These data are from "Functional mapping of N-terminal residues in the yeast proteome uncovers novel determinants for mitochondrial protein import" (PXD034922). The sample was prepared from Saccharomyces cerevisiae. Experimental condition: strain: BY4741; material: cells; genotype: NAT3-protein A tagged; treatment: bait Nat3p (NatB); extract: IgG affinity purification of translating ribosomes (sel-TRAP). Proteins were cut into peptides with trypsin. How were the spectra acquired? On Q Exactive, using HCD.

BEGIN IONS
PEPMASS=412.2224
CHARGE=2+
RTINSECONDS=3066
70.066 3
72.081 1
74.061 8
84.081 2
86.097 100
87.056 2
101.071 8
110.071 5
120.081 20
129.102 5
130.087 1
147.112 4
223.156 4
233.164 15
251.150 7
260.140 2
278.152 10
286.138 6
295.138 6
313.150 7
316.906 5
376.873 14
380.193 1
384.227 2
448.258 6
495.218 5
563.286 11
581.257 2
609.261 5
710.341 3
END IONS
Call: LFDGLMK (almost certain, 99%)
Modifications: none; Bonds covered: 5 of 6; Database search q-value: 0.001; Protein: AP-1-like transcription factor YAP4 (CIN5, P40917); Protein's organism: Saccharomyces cerevisiae; Measured neutral mass: 822.430 Da
Interpreted peaks:
147.11	y1
278.15	y2
448.26	y4
563.29	y5
710.34	y6
129.10	y1-H2O
130.09	y1-NH3
260.14	y2-H2O
233.16	a2
286.14	int. DGL
84.08	imm K-NH3
86.10	imm L/I
120.08	imm F